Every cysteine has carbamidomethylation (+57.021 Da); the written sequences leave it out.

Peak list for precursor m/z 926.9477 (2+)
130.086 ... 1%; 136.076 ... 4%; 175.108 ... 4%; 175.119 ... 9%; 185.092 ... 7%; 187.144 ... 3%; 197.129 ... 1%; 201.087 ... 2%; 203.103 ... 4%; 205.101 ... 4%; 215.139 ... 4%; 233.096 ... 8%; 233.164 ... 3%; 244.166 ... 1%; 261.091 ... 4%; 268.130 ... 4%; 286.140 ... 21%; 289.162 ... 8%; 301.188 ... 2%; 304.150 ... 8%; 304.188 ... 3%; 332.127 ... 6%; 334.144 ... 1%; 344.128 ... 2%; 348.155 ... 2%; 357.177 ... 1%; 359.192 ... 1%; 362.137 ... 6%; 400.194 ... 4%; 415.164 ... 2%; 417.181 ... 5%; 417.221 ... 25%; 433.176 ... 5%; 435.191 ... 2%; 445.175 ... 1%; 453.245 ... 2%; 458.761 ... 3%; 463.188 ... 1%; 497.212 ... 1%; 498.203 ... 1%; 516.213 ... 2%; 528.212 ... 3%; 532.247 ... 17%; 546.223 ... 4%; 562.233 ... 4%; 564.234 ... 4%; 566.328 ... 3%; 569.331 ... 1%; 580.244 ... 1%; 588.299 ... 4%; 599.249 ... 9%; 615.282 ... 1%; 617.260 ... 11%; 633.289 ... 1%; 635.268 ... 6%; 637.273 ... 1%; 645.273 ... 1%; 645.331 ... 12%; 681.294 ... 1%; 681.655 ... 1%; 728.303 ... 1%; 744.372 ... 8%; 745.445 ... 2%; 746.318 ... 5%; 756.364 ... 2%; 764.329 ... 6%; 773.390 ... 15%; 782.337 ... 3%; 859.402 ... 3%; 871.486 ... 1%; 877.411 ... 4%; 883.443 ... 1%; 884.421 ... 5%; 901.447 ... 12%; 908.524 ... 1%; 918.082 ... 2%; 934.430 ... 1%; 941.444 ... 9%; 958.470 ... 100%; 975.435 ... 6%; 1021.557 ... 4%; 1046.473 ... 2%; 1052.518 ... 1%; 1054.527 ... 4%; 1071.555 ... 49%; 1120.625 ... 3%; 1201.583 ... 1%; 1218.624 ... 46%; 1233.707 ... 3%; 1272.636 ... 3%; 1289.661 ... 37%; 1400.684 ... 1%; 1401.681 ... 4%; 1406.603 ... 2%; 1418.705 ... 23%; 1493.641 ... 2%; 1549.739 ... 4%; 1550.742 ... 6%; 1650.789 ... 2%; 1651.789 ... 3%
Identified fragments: 175.11 is a_2, 175.12 is y_1, 185.09 is b_2-H2O, 201.09 is int(EA), 203.10 is b_2, 205.10 is int(TM-CO), 233.10 is int(TM), 261.09 is int(ME), 286.14 is b_3-H2O, 289.16 is y_2, 304.15 is b_3, 332.13 is int(MEA), 334.14 is int(TTM), 344.13 is int(TME-H2O), 348.16 is int(EAF), 357.18 is int(QLD), 362.14 is int(TME), 400.19 is y_3-NH3, 417.18 is b_4-H2O, 417.22 is y_3, 433.18 is int(TMEA), 435.19 is b_4, 463.19 is int(TTME), 532.25 is y_4, 546.22 is b_5-H2O, 564.23 is b_5, 617.26 is b_6-H2O, 635.27 is b_6, 645.33 is y_5, 756.36 is y_6-NH3, 764.33 is b_7-H2O, 773.39 is y_6, 782.34 is b_7, 877.41 is b_8-H2O, 883.44 is y_7-H2O, 884.42 is y_7-NH3, 901.45 is y_7, 934.43 is b_9-H2O, 941.44 is y_8-NH3, 958.47 is y_8, 1054.53 is y_9-NH3, 1071.56 is y_9, 1218.62 is y_10, 1272.64 is y_11-NH3, 1289.66 is y_11, 1400.68 is y_12-H2O, 1401.68 is y_12-NH3, 1418.71 is y_12, 1549.74 is y_13, 1550.74 is y_13 isotope, 1650.79 is y_14, 1651.79 is y_14 isotope
Peptide: TTTMEAFLGQQLDQNR (0.99)
Monoisotopic mass: 1851.8785 Da; Mass error: +1.3 ppm; Matched intensity: 81%; Backbone bonds with an ion: 14 of 15; Source protein: General secretion pathway protein E (gspE, Q55799)

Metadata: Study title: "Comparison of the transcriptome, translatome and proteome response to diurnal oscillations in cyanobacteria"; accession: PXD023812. Sample origin: Synechocystis sp. PCC 6803 substr. GT-I. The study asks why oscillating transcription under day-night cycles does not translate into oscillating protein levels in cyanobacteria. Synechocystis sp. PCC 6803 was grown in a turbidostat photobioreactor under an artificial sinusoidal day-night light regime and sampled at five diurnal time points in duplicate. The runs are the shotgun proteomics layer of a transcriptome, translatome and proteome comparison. Proteins were subjected to digestion with trypsin. Spectra were acquired by HCD fragmentation; the instrument was Q Exactive HF.